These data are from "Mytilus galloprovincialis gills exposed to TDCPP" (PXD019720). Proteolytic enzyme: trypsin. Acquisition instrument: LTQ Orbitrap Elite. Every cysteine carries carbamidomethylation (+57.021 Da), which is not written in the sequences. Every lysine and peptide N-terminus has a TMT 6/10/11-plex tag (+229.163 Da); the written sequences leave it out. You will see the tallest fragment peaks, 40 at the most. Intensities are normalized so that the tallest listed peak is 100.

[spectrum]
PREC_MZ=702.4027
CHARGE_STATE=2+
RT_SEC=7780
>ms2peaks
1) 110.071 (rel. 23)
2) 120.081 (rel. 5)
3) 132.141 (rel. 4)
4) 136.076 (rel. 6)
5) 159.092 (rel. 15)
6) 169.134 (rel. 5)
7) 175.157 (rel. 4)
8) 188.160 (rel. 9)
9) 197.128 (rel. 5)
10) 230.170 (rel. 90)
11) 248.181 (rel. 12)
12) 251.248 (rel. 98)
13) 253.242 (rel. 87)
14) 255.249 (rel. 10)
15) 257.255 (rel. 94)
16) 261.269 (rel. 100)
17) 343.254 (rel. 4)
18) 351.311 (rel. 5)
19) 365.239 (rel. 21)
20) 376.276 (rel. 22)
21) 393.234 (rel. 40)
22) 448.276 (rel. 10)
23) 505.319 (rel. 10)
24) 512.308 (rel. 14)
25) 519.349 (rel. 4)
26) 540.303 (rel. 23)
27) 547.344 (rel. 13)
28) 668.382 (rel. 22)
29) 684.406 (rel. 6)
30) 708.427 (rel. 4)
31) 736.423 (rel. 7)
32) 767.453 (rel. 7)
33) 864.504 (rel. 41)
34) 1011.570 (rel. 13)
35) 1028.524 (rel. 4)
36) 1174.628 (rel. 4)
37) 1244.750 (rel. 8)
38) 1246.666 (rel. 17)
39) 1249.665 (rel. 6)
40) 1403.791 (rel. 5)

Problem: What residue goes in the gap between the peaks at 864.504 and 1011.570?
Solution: Gap 147.066: phenylalanine (F), residue mass 147.068.

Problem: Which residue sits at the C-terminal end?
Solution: The residue is lysine (K).

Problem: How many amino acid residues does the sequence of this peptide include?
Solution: It has 7 residues.

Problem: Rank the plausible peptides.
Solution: YFPVYEK (confidence 99%)

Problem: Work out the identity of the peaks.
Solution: y(1)+ 376.276, y(2)+ 505.319, y(3)+ 668.382, y(4)+ 767.453, y(5)+ 864.504, y(6)+ 1011.570, b(1)+ 393.234, b(2)+ 540.303, b(4)+ 736.423, b(6)+ 1028.524, a(1)+ 365.239, a(2)+ 512.308, a(4)+ 708.427, prec+ 1403.791, imm F 120.081, imm Y 136.076, intact tag 230.170

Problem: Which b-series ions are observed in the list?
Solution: b1, b2, b4 and b6.

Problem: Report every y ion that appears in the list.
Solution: y1, y2, y3, y4, y5 and y6.